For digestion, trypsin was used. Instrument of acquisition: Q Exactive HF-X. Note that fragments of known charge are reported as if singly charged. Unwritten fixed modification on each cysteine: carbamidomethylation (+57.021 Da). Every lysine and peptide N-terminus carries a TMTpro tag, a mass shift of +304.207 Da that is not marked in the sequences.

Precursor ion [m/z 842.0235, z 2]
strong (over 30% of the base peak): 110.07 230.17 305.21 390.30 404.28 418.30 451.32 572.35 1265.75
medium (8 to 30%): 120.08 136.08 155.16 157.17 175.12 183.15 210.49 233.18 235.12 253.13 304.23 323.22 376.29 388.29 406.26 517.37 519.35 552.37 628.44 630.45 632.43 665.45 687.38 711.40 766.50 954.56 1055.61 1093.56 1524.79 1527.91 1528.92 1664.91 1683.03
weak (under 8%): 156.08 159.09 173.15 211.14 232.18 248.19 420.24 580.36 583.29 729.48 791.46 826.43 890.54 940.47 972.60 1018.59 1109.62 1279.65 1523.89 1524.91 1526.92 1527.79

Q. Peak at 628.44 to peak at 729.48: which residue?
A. The gap amounts to 101.04; the matching residue is threonine (T) at residue mass 101.05.

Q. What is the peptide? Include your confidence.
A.
1. LPLTGMTITK (near certain)

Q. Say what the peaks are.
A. 418.30 (b1); 305.21 (tag ion); 451.32 (y1); 390.30 (a1); 1265.75 (y9); 1683.03 (prec); 552.37 (y2); 766.50 (y4); 1055.61 (y7); 665.45 (y3); 628.44 (b3); 954.56 (y6); 1018.59 (b7); 729.48 (b4)

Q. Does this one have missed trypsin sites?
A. None present.